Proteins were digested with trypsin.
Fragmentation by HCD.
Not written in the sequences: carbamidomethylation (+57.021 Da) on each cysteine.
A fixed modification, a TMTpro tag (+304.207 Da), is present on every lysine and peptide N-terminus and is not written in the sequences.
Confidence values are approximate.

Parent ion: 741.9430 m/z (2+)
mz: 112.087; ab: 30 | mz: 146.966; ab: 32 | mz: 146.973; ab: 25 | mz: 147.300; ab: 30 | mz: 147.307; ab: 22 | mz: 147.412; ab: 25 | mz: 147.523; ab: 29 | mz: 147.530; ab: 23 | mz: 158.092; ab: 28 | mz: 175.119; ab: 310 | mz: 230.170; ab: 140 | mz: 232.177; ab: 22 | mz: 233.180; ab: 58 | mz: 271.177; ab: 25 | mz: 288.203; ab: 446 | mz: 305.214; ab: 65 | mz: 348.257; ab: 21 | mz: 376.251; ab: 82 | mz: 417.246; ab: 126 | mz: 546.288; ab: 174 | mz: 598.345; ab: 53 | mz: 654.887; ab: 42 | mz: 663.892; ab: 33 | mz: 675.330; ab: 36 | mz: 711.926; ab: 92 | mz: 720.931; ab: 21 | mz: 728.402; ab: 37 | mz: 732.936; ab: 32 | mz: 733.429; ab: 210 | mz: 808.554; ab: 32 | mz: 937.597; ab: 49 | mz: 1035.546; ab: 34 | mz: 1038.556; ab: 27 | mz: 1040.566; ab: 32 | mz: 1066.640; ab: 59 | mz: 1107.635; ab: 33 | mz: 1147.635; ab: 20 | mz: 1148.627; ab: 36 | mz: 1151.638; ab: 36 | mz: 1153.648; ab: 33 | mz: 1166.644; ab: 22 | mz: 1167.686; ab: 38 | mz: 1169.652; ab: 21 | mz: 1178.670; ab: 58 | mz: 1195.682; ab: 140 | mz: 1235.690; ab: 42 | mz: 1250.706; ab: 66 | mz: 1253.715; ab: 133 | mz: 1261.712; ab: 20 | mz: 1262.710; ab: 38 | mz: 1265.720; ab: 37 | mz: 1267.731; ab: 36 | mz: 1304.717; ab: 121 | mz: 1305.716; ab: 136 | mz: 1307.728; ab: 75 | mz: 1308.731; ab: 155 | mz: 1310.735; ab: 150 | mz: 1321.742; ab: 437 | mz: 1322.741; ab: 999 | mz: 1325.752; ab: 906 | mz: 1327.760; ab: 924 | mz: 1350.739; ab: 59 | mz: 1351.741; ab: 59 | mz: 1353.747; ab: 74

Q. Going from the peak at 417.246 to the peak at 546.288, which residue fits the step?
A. The spacing of 129.042 matches glutamate (E), whose residue mass is 129.043.

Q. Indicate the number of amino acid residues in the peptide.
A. Its length is 7 residues.

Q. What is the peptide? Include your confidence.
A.
1. AKEEELR [very high, 99%]

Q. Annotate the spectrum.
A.
175.119,y1
288.203,y2
417.246,y3
546.288,y4
675.330,y5
1107.635,y6
376.251,b1
808.554,b2
937.597,b3
1066.640,b4
1195.682,b5
598.345,b5++
654.887,b6++
158.092,y1-NH3
271.177,y2-NH3
348.257,a1
1167.686,a5
732.936,p-H2O++
733.429,p-NH3++
112.087,Imm-R-NH3
305.214,cleaved tag